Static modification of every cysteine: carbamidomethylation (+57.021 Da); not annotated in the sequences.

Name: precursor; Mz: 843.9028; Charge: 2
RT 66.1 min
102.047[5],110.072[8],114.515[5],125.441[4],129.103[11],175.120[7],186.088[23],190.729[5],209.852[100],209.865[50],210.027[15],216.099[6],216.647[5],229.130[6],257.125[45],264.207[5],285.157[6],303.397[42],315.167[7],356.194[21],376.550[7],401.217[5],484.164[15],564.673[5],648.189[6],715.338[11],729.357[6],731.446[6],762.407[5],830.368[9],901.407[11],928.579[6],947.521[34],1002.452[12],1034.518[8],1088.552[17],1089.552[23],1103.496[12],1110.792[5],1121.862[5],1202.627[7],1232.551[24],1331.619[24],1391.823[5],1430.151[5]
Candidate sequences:
1) NAAVVETTADAENPER 99%
Modified residues: none; Theoretical neutral mass: 1685.7857 Da; Precursor mass error: +3.2 ppm; Share of listed intensity explained: 32%; Bond coverage: 11 of 15; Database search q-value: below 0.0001; Neutral mass: 1685.791 Da
Annotated peaks:
175.12 → y1
186.09 → b2
229.13 → a3
257.13 → b3
356.19 → b4
401.22 → y3
715.34 → y6
830.37 → y7
901.41 → y8
1002.45 → y9
1103.50 → y10
1232.55 → y11
1331.62 → y12

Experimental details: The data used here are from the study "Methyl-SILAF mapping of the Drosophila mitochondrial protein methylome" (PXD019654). Origin (species): Drosophila melanogaster. Enzyme used for proteolysis: trypsin. The fragmentation method was HCD.